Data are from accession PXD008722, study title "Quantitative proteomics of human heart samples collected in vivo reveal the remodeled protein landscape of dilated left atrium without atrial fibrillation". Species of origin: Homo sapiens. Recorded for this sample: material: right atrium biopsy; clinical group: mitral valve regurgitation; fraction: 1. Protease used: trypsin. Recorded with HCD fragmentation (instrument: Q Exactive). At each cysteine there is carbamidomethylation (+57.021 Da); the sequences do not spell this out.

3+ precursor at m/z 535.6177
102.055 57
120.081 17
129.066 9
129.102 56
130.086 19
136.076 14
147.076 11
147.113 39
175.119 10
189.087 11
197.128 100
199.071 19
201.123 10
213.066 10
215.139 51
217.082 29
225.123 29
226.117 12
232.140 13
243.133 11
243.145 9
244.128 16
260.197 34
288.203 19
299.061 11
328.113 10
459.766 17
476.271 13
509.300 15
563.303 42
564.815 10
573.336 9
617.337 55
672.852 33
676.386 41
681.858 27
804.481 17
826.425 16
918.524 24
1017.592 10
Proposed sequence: ELESEVNKLSSELK (prob. 99%)
Monoisotopic mass: 1603.8305 Da
Error: +0.5 ppm
Cleavages seen: 10 of 13
Measured neutral mass: 1603.831 Da
Order not shown by the fragments: E1-L2, S4-E5, S11-E12
Fragment annotation:
y1 +K	147.113
y2 +L	260.197
y4 +SE	476.271
y5 +S	563.303
y6 +L	676.386
y7 +K	804.481
y8 +N	918.524
y8++	459.766
y9 +V	1017.592
y9++	509.300
y11++ +SE	617.337
y12++ +E	681.858
b2 +EL	243.133
y1-H2O	129.102
y1-NH3	130.086
y10-H2O++	564.815
y12-H2O++	672.852
b2-H2O	225.123
a1	102.055
a2	215.139
internal ES-CO	189.087
internal ES-H2O	199.071
internal LS	201.123
internal ES	217.082
internal NK	243.145